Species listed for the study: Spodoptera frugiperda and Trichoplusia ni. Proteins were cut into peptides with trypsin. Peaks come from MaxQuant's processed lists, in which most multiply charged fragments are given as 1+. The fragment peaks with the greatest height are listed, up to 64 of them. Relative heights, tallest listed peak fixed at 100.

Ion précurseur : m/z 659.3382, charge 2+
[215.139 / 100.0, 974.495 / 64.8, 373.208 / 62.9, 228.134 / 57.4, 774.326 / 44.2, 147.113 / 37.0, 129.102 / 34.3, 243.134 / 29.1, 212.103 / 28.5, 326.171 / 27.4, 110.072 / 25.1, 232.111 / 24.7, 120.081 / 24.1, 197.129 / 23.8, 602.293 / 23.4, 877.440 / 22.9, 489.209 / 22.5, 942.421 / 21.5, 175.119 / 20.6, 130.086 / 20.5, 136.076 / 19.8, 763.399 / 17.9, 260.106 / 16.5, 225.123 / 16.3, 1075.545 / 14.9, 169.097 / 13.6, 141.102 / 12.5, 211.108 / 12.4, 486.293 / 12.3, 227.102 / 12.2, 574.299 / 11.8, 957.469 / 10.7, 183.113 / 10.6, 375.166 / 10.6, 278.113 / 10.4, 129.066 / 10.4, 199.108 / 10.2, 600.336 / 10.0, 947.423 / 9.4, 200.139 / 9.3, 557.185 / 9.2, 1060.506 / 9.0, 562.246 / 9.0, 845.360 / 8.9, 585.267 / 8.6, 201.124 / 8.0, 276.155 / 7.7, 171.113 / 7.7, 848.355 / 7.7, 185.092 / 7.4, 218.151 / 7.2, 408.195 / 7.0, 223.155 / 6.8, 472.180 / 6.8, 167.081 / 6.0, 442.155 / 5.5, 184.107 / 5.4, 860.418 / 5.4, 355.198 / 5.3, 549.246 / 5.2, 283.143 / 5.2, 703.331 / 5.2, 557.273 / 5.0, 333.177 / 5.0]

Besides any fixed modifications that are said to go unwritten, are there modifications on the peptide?
No, there is none to report.

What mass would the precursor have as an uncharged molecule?
The value is 1316.662 Da, the product of (m/z − 1.00728) and 2.

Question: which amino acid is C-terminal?
Lysine [K].

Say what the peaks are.
129.102,y1-H2O
130.086,y1-NH3
136.076,imm Y
147.113,y1
171.113,internal TP-CO
184.107,internal PN-CO
199.108,internal TP
200.139,internal NL-CO
212.103,internal PN
215.139,a2
225.123,b2-H2O
227.102,internal PE
228.134,internal NL
243.134,b2
276.155,y2
278.113,internal NY
326.171,b3-H2O
355.198,y3-H2O
373.208,y3
375.166,internal PNY
486.293,y4
489.209,internal PNYN
600.336,y5
602.293,internal PNYNL
763.399,y6
860.418,y7-NH3
877.440,y7
957.469,y8-NH3
974.495,y8
1075.545,y9

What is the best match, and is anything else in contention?
1. EITPNYNLPEK, probability 0.99

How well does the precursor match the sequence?
Against the calculated m/z of 659.3379, the error is +0.5 ppm.

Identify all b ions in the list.
b2.

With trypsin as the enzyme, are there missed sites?
It has none.